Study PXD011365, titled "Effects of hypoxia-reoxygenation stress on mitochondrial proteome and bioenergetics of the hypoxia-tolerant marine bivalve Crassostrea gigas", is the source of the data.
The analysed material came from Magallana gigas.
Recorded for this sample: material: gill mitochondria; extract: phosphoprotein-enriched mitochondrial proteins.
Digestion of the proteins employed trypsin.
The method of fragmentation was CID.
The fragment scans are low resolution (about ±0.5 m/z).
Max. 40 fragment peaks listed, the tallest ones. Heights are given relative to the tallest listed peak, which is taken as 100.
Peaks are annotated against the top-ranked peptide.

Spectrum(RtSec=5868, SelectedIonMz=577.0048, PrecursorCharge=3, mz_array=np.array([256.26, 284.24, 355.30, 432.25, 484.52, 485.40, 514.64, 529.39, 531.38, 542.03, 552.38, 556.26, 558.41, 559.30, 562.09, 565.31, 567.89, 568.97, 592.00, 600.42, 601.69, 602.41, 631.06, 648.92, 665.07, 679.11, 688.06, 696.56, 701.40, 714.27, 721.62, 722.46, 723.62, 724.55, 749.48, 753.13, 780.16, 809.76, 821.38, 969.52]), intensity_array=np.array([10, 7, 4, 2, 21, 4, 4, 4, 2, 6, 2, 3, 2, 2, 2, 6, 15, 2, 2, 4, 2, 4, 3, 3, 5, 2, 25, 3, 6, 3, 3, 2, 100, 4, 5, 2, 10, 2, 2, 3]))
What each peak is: 256.26 (a2), 284.24 (b2), 355.30 (b3), 529.39 (y4), 565.31 (b10++), 600.42 (y5), 665.07 (b12++), 688.06 (y12++), 701.40 (y6), 721.62 (b13++), 723.62 (y13++), 780.16 (y14++)
Leading candidate: [+57.0215]-ILAGDKPYITAQILR, 80%